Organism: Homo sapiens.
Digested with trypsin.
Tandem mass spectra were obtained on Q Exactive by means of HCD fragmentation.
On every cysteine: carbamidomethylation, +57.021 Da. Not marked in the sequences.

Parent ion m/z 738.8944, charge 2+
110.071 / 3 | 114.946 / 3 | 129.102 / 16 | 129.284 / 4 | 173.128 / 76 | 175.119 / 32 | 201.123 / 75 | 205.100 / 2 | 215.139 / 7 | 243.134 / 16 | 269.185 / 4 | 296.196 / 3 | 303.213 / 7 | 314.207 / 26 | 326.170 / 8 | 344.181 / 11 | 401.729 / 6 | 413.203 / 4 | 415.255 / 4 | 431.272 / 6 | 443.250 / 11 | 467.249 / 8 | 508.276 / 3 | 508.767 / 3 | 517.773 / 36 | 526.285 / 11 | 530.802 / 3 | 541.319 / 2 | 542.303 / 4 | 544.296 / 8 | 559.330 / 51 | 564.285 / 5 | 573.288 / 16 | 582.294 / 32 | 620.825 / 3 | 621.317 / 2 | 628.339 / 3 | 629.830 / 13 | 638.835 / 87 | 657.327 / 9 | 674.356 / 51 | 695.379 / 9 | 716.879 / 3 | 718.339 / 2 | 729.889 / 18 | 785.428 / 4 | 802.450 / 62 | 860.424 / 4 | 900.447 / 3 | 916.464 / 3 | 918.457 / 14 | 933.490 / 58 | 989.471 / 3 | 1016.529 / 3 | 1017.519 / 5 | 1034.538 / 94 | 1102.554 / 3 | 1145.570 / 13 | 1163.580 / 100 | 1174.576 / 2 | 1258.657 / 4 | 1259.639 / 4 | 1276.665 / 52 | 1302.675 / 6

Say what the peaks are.
m/z 1163.580: y9+
m/z 1034.538: y8+
m/z 638.835: y10++
m/z 173.128: a2+
m/z 201.123: b2+
m/z 802.450: y6+
m/z 933.490: y7+
m/z 1276.665: y10+
m/z 674.356: y5+
m/z 559.330: y4+
m/z 517.773: y8++
m/z 582.294: y9++
m/z 175.119: y1+
m/z 314.207: b3+
m/z 729.889: precursor-H2O++
m/z 573.288: y9-H2O++
m/z 243.134: int(IE)
m/z 918.457: b8+
m/z 1145.570: y9-H2O+
m/z 629.830: y10-H2O++
m/z 344.181: int(IET)
m/z 443.250: b4+
m/z 526.285: b5-H2O+
m/z 657.327: b6-H2O+
m/z 695.379: y11++
m/z 467.249: y7++
m/z 544.296: b5+
m/z 326.170: int(IET-H2O)
m/z 303.213: y2+
m/z 215.139: int(IE-CO)
m/z 431.272: y3+
m/z 1302.675: b11+
m/z 401.729: y6++
m/z 1017.519: y8-NH3+
m/z 542.303: y4-NH3+
m/z 1258.657: y10-H2O+
m/z 415.255: a4+
m/z 1259.639: y10-NH3+
m/z 785.428: b7-H2O+
m/z 508.767: y8-H2O++
m/z 296.196: b3-H2O+
m/z 900.447: b8-H2O+
m/z 916.464: y7-NH3+
m/z 1016.529: y8-H2O+
m/z 541.319: y4-H2O+
m/z 1174.576: b10+

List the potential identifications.
SIIETMKDQQKR 99%

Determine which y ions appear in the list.
y1, y2, y3, y4, y5, y6, y7, y8, y9, y10 and y11.

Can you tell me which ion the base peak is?
The peak at m/z 1163.580 belongs to y9+, i.e. the last 9 residues (ETMKDQQKR), charge 1+.